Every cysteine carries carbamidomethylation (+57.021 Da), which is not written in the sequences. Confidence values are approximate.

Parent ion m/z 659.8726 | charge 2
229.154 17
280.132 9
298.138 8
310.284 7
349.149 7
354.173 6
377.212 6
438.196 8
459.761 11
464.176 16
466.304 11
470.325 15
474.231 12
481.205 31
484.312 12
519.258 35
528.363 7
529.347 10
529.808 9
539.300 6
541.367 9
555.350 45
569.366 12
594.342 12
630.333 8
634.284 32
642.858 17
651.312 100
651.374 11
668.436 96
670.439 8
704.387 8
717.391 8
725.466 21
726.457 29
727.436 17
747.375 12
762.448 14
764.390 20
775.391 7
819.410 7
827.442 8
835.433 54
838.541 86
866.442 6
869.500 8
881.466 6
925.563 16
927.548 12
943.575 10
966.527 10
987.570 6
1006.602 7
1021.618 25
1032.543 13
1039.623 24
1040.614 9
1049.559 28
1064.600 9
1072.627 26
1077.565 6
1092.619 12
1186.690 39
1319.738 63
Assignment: GLVK[hydroxyisobutyryl]ALGLSNFN
Estimated confidence: 0.70
Could also be: GLVK[hydroxyisobutyryl]ALGISNFN (0.20)
Leucine and isoleucine cannot be told apart here.
Neutral mass: 1317.731 Da
Assigned peaks (best match): 280.13: y2+, 481.21: y4+, 651.31: y6+, 764.39: y7+, 835.43: y8+, 1049.56: y9+, 484.31: b4+, 555.35: b5+, 668.44: b6+, 725.47: b7+, 838.54: b8+, 925.56: b9+, 1039.62: b10+, 1186.69: b11+, 464.18: y4-NH3+, 634.28: y6-NH3+, 747.38: y7-NH3+, 1032.54: y9-NH3+, 466.30: b4-H2O+, 1021.62: b10-H2O+, 349.15: int(SNF)

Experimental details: The sample was obtained from Mus musculus. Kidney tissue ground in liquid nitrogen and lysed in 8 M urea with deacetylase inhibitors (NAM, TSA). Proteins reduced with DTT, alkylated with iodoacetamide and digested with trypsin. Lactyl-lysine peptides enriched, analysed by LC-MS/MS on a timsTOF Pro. Sample conditions: material: kidney. Digestion of the proteins employed trypsin. Mass spectrometer used: timsTOF Pro. These are deconvoluted peaks, so an ion of higher charge, the precursor included, can appear at its 1+ m/z.